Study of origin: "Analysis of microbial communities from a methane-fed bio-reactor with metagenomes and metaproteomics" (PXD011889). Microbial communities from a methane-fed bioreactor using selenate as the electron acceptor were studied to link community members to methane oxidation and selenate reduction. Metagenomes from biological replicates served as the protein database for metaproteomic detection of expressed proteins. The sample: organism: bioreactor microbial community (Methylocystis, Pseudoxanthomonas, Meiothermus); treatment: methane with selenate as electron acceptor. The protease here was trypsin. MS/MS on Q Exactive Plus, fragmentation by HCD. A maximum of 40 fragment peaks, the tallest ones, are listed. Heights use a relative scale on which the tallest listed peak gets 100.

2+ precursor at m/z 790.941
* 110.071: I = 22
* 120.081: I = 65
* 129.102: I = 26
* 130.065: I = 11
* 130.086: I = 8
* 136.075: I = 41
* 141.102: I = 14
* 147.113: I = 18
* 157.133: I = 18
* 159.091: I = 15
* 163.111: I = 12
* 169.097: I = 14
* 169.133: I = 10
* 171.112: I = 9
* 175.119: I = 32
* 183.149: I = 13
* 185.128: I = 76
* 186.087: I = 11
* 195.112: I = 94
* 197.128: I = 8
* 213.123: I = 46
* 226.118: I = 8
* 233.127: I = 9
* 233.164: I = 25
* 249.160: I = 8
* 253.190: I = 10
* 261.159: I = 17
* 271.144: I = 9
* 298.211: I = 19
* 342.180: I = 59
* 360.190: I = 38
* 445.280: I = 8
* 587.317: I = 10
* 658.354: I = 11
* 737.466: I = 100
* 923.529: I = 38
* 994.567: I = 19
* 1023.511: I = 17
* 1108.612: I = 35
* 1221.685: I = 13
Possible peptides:
1) [Delta:H(2)C(2)]-VSFLNAGEPGPVLVR (fairly high, 85%)
Modifications: an acetaldehyde adduct on the N-terminus
Intensity explained: 70%
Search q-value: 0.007
Precursor neutral mass: 1579.867 Da
Order taken from the database: V1-S2, G7-E8, P9-V14
Matched peaks: immonium F (120.08); int. PV-CO (169.13); y1 (175.12); a2 (185.13); int. NA (186.09); b2-H2O (195.11); int. PV (197.13); b2 (213.12); int. FL-CO (233.16); int. FL (261.16); b3-H2O (342.18); b3 (360.19); b5 (587.32); b6 (658.35); y7 (737.47); y9 (923.53); y10 (994.57); y11 (1108.61); y12 (1221.69)